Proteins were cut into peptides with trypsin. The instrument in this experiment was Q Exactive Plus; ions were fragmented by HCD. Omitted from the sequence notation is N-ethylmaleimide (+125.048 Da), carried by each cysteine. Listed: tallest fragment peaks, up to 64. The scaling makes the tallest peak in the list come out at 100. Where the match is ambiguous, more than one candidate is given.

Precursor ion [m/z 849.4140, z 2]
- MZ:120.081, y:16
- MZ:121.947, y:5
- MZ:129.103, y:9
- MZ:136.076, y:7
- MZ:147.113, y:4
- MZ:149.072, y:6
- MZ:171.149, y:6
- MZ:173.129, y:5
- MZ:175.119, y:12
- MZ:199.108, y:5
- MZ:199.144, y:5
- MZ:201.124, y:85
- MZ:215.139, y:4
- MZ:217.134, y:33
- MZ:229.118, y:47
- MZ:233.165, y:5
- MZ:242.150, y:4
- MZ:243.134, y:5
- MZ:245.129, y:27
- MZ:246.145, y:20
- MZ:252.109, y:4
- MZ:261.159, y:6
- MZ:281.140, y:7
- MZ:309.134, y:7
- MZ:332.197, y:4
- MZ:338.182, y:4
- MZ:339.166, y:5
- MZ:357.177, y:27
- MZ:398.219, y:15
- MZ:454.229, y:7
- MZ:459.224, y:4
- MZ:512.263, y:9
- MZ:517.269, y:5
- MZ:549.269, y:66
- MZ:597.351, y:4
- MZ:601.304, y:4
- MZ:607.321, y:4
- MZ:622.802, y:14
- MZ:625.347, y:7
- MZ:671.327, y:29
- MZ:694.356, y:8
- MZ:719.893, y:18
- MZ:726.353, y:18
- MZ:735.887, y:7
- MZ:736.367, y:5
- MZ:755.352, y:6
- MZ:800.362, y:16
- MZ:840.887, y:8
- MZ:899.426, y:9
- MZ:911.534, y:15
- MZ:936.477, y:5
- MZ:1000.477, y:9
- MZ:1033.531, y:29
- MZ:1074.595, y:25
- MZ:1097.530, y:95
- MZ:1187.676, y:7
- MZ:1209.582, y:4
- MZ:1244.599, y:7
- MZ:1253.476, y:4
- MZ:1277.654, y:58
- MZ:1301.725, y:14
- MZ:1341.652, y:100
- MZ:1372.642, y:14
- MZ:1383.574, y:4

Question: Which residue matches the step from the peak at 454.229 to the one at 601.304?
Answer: The separation is 147.075, consistent with phenylalanine (F) at residue mass 147.068.

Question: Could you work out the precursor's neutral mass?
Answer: 1696.813 Da, from (m/z − 1.00728) × 2.

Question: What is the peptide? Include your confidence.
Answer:
1. DLQPFPTVESM[+15.9949]VYR (prob. 99%)

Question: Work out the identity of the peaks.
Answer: 1341.652 y(11), 1097.530 y(9), 201.124 a(2), 549.269 y(9) 2+, 1277.654 y(11)-CH4SO, 229.118 b(2), 217.134 int(PF-CO), 1033.531 y(9)-CH4SO, 245.129 int(PF), 357.177 b(3), 726.353 y(12)-H2O 2+, 120.081 F immonium, 800.362 y(6), 622.802 y(10) 2+, 175.119 y(1), 899.426 y(7), 1000.477 y(8), 1244.599 y(10), 454.229 b(4), 136.076 Y immonium, 199.108 int(PT), 339.166 b(3)-H2O, 736.367 y(6)-CH4SO, 517.269 y(9)-CH4SO 2+, 936.477 y(8)-CH4SO, 242.150 int(LQ), 607.321 y(5)-CH4SO, 338.182 y(2), 601.304 b(5)
Likely co-fragmented peptide: FLHNIYGGGPEIILR/2 at m/z 849.97, with 261.159 b(2), 398.219 b(3), 512.263 b(4), 625.347 b(5), 911.534 y(9), 1074.595 y(10), 1187.676 y(11), 1301.725 y(12)